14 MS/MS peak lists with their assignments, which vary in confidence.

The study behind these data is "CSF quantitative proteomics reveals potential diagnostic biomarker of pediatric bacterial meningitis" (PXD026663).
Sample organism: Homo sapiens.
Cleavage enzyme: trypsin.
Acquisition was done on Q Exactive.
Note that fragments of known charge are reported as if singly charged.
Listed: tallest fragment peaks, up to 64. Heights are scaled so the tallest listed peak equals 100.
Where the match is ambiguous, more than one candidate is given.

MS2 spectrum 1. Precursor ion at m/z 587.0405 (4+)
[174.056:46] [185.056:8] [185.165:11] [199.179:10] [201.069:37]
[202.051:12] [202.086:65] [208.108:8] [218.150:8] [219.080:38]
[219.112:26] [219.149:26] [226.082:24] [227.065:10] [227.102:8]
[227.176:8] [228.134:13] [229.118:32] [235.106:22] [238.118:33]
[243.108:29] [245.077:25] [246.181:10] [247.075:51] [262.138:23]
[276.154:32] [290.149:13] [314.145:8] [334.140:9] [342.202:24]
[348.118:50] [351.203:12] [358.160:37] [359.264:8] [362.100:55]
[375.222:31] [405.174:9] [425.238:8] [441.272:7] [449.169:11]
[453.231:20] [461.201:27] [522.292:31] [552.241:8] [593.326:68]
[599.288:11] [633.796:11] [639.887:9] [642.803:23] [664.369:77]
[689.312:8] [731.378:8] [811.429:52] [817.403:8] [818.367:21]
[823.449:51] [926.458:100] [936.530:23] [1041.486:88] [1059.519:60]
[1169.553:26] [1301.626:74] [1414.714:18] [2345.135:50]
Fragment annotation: 262.138 (y2), 731.378 (y6), 1059.519 (y9), 1301.626 (y11), 1414.714 (y12), 245.077 (b2), 358.160 (b3), 689.312 (b5), 818.367 (b6), 1169.553 (y10-H2O), 642.803 (y11-NH3(2+)), 227.065 (b2-H2O), 453.231 (b4-H2O), 2345.135 (parent)
Ranking:
* EDLIW[+31.9898]ELLNQAQEHFGKDK - 90%

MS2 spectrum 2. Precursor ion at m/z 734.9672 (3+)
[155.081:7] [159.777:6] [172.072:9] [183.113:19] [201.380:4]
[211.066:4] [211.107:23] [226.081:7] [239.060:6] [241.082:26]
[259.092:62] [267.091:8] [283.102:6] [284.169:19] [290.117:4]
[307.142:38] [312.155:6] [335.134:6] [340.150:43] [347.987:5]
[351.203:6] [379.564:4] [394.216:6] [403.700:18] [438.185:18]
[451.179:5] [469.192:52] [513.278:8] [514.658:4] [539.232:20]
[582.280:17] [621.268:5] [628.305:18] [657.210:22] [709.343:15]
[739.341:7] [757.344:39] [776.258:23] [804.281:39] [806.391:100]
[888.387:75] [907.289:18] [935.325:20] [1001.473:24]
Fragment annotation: 307.142 (y2), 438.185 (y3), 539.232 (y4), 709.343 (y6), 806.391 (y7), 403.700 (y7(2+)), 657.210 (b6), 804.281 (b7), 935.325 (b8), 290.117 (y2-NH3), 267.091 (b2-H2O), 335.134 (YGN internal)
Ranking:
* M[+15.9949]HSMN[-17.0265]GFMYGNQPGLTMC[+57.0215]K - 20%
* MHSM[+15.9949]N[-17.0265]GFMYGNQPGLTMC[+57.0215]K - 15%
Positional isomers that this scan does not fully resolve.

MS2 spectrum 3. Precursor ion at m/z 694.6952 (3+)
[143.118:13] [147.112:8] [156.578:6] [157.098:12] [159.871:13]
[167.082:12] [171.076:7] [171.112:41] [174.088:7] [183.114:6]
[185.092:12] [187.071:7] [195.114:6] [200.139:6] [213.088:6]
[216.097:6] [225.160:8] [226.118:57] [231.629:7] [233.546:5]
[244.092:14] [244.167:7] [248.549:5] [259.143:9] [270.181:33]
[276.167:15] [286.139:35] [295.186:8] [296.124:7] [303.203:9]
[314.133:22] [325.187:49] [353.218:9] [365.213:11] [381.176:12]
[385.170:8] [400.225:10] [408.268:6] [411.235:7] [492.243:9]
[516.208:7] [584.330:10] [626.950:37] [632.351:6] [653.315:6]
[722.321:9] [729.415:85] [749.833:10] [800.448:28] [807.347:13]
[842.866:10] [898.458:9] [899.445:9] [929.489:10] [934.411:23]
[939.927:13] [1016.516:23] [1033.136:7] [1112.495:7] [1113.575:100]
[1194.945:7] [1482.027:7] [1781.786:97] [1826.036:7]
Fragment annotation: 147.112 (y1), 303.203 (y3), 632.351 (y6), 729.415 (y7), 365.213 (y7(2+)), 800.448 (y8), 929.489 (y9), 1016.516 (y10), 1113.575 (y11), 171.112 (b2), 270.181 (b3), 584.330 (b6), 898.458 (b9), 143.118 (a2), 286.139 (EVG internal), 296.124 (PSE-H2O internal), 314.133 (PSE internal), 385.170 (APSE internal)
Ranking:
* VAVINSAQDAPSEAPTEVGVK - 99%

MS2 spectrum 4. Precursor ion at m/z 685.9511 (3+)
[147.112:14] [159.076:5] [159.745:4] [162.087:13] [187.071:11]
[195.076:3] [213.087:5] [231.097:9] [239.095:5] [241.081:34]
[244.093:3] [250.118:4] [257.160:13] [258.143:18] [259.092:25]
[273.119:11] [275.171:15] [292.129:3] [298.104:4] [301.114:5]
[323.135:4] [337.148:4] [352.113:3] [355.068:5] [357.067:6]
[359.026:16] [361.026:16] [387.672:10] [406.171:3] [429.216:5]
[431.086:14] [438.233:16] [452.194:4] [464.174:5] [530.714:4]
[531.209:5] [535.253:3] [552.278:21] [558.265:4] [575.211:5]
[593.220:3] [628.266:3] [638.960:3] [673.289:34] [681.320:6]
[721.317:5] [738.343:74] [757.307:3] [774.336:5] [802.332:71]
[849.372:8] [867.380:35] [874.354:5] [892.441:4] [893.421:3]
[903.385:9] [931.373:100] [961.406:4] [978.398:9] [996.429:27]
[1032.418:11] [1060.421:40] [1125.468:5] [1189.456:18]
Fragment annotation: 147.112 (y1), 275.171 (y2), 438.233 (y3), 552.278 (y4), 681.320 (y5), 738.343 (y6), 867.380 (y7), 996.429 (y8), 1125.468 (y9), 273.119 (b2), 429.216 (b3), 558.265 (b4), 673.289 (b5), 337.148 (b5(2+)), 802.332 (b6), 931.373 (b7), 1060.421 (b8), 530.714 (b8(2+)), 1189.456 (b9), 257.160 (y2-H2O), 258.143 (y2-NH3), 535.253 (y4-NH3), 721.317 (y6-NH3), 849.372 (y7-H2O), 774.336 (a6), 903.385 (a7), 1032.418 (a8), 159.076 (EG-CO internal), 187.071 (EG internal), 231.097 (EE-CO internal), 241.081 (EE-H2O internal), 244.093 (EN internal), 259.092 (EE internal), 292.129 (YQ internal), 301.114 (GEN internal), 406.171 (NYQ internal), 464.174 (GENY internal)
Ranking:
* [+57.0215]-SQREDEEEEEGENYQK - 75%

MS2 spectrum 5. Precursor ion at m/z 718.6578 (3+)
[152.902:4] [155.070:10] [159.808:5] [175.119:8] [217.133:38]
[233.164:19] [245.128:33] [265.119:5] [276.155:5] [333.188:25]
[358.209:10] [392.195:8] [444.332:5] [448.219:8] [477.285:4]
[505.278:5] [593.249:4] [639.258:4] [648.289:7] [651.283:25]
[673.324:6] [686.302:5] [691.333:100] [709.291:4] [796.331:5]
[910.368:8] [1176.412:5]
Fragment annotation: 175.119 (y1), 333.188 (y3), 448.219 (y4), 709.291 (y6), 796.331 (y7), 910.368 (y8), 245.128 (b2), 392.195 (b3), 505.278 (b4), 217.133 (a2), 477.285 (a4), 358.209 (PFL internal)
Ranking:
* FPFLFN[+0.9840]GKEYNSC[+57.0215]TDTGR - 90%

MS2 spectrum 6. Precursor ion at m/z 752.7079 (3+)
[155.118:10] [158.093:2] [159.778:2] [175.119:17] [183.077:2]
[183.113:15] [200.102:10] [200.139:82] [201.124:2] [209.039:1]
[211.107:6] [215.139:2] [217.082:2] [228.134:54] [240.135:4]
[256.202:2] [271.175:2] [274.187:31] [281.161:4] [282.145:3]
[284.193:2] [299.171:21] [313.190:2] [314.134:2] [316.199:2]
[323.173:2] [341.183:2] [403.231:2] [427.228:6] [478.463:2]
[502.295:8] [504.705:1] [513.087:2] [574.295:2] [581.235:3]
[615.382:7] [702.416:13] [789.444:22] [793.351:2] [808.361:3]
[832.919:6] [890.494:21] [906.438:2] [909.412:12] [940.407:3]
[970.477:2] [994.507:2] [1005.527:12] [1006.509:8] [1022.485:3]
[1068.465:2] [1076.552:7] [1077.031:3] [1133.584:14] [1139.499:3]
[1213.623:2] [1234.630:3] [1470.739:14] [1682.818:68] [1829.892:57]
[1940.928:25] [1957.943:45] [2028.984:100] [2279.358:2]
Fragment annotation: 175.119 (y1), 274.187 (y2), 403.231 (y3), 502.295 (y4), 615.382 (y5), 702.416 (y6), 789.444 (y7), 890.494 (y8), 1005.527 (y9), 1076.552 (y10), 1133.584 (y11), 1234.630 (y12), 1682.818 (y16), 1829.892 (y17), 1957.943 (y18), 2028.984 (y19), 228.134 (b2), 299.171 (b3), 427.228 (b4), 574.295 (b5), 808.361 (b7), 909.412 (b8), 1022.485 (b9), 158.093 (y1-NH3), 832.919 (y16-H2O(2+)), 906.438 (y17-H2O(2+)), 1940.928 (y18-NH3), 970.477 (y18-H2O(2+)), 211.107 (b2-NH3), 281.161 (b3-H2O), 282.145 (b3-NH3), 200.139 (a2), 271.175 (a3), 183.113 (SL-H2O internal), 200.102 (AQ internal), 201.124 (SL internal), 215.139 (TI internal), 217.082 (DT internal)
Ranking:
* NLAQFPDTITGADTSSLVEVR, carrying a sodium ion in place of a proton (+21.982 Da) at an undetermined site - 90%

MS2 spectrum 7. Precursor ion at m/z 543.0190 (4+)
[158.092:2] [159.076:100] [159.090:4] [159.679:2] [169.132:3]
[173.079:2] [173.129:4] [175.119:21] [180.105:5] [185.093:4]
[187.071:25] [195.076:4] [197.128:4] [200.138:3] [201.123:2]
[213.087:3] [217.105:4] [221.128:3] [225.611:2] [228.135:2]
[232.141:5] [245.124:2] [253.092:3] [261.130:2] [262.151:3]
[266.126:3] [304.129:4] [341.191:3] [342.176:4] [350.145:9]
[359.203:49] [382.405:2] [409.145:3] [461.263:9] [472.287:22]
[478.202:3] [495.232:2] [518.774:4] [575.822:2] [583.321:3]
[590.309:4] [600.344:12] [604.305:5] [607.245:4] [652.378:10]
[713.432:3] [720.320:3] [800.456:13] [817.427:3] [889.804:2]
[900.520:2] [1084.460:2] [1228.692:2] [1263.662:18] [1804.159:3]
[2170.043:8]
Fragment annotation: 175.119 (y1), 262.151 (y2), 359.203 (y3), 180.105 (y3(2+)), 472.287 (y4), 600.344 (y5), 713.432 (y6), 800.456 (y7), 518.774 (y9(2+)), 1263.662 (y11), 817.427 (y14(2+)), 187.071 (b2), 158.092 (y1-NH3), 245.124 (y2-NH3), 341.191 (y3-H2O), 342.176 (y3-NH3), 228.135 (y4-NH3(2+)), 583.321 (y5-NH3), 159.076 (a2), 173.129 (SL-CO internal), 185.093 (PS internal), 201.123 (SL internal), 213.087 (PD internal), 253.092 (DH internal), 266.126 (HQ internal), 350.145 (PDH internal), 478.202 (PDHQ internal), 607.245 (PDHQE internal)
Ranking:
* DAPDHQELNLDVSLQLPSR with a sodium ion in place of a proton (+21.982 Da); the site is not settled - 90%

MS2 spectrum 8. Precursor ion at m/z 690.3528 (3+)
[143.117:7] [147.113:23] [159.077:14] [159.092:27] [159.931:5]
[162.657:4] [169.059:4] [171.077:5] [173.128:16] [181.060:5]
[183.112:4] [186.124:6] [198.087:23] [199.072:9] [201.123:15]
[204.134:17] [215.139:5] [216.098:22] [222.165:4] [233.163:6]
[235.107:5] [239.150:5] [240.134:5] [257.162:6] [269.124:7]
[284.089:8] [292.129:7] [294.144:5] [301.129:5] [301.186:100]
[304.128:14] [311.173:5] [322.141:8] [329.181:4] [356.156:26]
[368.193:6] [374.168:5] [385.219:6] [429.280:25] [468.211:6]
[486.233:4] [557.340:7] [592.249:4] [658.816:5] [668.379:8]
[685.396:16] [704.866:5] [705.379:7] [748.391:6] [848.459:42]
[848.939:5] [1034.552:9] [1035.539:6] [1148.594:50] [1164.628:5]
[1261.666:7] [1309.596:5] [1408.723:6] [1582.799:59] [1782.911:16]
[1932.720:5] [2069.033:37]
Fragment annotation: 147.113 (y1), 204.134 (y2), 301.186 (y3), 429.280 (y4), 557.340 (y5), 685.396 (y6), 848.459 (y7), 1034.552 (y8), 1408.723 (y11), 704.866 (y11(2+)), 748.391 (y12(2+)), 1582.799 (y13), 1782.911 (y15), 159.077 (b2), 374.168 (b4), 186.124 (y2-H2O), 668.379 (y6-NH3), 269.124 (b3-H2O), 356.156 (b4-H2O), 2069.033 (parent), 173.128 (SI-CO internal), 183.112 (SI-H2O internal), 198.087 (SQ-H2O internal), 201.123 (SI internal), 216.098 (SQ internal), 257.162 (QK internal), 292.129 (YQ internal), 311.173 (QSI-H2O internal), 329.181 (QSI internal), 385.219 (QQK internal), 159.092 (imm(W))
Ranking:
* ASQSISSW[+3.9949]LAWYQQKPGK - 75%
* ASQSISSWLAW[+3.9949]YQQKPGK - 10%
Positional isomers that this scan does not fully resolve.

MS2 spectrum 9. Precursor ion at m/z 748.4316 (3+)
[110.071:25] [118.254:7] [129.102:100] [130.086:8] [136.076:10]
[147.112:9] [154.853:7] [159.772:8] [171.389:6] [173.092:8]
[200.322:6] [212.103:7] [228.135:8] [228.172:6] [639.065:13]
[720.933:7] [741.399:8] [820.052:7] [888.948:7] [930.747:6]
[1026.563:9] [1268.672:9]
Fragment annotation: 147.112 (y1), 129.102 (b2(2+)), 130.086 (y1-NH3)
Ranking:
* KKLMVVLSLIAAAWAEEQNK as its M+1 isotope - 45%
* VQIREDLTQVELLTRLTSK as its M+1 isotope - 20%
The fragments do not clearly separate these candidates.

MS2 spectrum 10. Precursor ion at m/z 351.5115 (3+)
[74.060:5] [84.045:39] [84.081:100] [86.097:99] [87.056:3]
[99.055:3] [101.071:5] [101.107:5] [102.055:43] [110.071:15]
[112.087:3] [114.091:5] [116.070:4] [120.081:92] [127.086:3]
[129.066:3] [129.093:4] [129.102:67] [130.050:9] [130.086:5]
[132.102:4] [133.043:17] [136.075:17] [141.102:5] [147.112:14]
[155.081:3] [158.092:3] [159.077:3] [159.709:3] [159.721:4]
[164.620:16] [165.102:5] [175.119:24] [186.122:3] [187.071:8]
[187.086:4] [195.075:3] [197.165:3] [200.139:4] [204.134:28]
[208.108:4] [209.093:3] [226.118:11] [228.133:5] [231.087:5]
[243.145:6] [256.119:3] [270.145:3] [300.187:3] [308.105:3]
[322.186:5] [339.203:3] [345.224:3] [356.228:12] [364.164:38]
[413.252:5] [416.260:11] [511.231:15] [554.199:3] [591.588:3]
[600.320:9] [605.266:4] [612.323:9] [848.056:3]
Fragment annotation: 147.112 (y1), 74.060 (y1(2+)), 204.134 (y2), 364.164 (y3), 511.231 (y4), 256.119 (y4(2+)), 243.145 (b2), 356.228 (b3), 413.252 (b4), 129.102 (y1-H2O), 130.086 (y1-NH3), 186.122 (y2-H2O), 226.118 (b2-NH3), 339.203 (b3-NH3), 101.107 (a1), 84.045 (imm(E-H2O)), 84.081 (imm(K-NH3)), 86.097 (imm(L/I)), 87.056 (imm(N)), 102.055 (imm(E)), 120.081 (imm(F)), 133.043 (imm(C(cam)))
Ranking:
* KNIGEFC[+57.0215]GK - 99%

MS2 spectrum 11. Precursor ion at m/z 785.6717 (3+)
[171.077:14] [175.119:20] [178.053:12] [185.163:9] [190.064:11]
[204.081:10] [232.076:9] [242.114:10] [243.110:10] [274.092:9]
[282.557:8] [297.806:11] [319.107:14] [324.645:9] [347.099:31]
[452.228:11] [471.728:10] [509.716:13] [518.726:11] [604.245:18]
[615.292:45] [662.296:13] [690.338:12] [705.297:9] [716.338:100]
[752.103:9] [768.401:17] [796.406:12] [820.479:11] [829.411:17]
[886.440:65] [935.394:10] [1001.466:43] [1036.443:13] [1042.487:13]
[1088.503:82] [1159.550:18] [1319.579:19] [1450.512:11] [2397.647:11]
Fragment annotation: 175.119 (y1), 452.228 (y3), 615.292 (y4), 716.338 (y5), 829.411 (y6), 886.440 (y7), 1001.466 (y8), 1088.503 (y9), 1159.550 (y10), 1319.579 (y11), 347.099 (b2), 604.245 (b4), 935.394 (b7), 1036.443 (b8), 518.726 (b8(2+)), 509.716 (b8-H2O(2+)), 190.064 (a1), 319.107 (a2), 204.081 (C[+57.0215]A-CO internal), 232.076 (C[+57.0215]A internal)
Ranking:
* [+57.0215]-C[+57.0215]EKEPSFTC[+57.0215]ASDGLTYYNR - 60%
* C[+57.0215]E[+57.0215]KEPSFTC[+57.0215]ASDGLTYYNR - 10%
Positional isomers that this scan does not fully resolve.

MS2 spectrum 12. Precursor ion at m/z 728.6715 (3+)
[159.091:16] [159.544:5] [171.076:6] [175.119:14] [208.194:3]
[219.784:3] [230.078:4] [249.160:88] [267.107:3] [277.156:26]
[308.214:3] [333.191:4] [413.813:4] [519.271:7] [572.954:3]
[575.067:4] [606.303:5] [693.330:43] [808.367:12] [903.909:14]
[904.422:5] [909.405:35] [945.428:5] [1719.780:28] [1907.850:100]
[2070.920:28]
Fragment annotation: no assignments
Ranking: unassigned

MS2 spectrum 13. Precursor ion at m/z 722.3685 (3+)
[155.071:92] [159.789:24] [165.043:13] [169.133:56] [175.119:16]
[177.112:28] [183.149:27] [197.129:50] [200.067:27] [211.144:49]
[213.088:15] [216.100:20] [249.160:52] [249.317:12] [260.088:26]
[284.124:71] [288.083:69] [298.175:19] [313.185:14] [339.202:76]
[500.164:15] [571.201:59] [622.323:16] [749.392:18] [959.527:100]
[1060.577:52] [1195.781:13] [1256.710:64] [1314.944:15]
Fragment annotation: 175.119 (y1), 749.392 (y6), 959.527 (y8), 1060.577 (y9), 1256.710 (y11), 288.083 (b2), 500.164 (b4), 571.201 (b5), 260.088 (a2), 284.124 (PDA internal), 298.175 (PVT internal), 339.202 (PLQ internal), 622.323 (PDAPLQ internal)
Ranking:
* [+57.0215]-DDPDAPLQPVTPLQLFEGR - 30%
* DD[+57.0215]PDAPLQPVTPLQLFEGR - 5%
* D[+57.0215]DPDAPLQPVTPLQLFEGR - 5%
Positional isomers that this scan does not fully resolve.

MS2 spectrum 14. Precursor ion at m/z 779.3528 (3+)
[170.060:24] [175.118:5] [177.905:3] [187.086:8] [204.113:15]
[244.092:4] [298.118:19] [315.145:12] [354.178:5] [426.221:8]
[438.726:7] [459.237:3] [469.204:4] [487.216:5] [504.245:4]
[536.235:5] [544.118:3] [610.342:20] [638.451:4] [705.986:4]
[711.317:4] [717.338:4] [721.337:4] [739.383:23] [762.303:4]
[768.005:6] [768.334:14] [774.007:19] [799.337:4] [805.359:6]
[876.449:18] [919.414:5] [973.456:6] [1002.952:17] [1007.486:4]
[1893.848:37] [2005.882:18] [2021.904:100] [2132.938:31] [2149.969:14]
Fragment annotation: no assignments
Ranking: no reliable match